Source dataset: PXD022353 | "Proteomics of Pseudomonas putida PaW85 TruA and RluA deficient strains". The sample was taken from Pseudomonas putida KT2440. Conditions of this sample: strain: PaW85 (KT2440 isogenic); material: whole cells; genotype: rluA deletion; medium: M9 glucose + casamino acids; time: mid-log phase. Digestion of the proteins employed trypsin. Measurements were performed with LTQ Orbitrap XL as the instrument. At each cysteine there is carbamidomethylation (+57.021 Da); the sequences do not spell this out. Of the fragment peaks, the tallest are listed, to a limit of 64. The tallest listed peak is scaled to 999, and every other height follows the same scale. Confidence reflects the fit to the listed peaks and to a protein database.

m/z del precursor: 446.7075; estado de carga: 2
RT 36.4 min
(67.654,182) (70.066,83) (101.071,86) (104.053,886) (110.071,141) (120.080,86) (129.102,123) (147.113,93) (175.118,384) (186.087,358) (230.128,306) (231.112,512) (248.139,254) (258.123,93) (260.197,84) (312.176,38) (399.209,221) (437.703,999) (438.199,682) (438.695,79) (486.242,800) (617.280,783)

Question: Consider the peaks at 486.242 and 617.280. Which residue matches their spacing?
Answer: A residue mass of 131.040, that of methionine (M), matches the observed gap of 131.038.

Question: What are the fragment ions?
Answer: y1 +R = 175.118 | y2 +H = 312.176 | y3 +S = 399.209 | y4 +S = 486.242 | y5 +M = 617.280 | b2-H2O = 258.123 | a1 = 101.071 | a2 = 248.139 | p-H2O++ = 437.703 | imm(M) = 104.053 | imm(H) = 110.071 | imm(F) = 120.080

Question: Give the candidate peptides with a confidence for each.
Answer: QFMSSHR
Probability: 0.99

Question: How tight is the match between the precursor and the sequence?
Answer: The calculated m/z is 446.7083, so the error is -1.9 ppm.

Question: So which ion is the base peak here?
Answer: At m/z 437.703 the ion is p-H2O++, which denotes the whole peptide after loss of water.

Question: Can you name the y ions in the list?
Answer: y1, y2, y3, y4 and y5.

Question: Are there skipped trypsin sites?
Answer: Count: 0.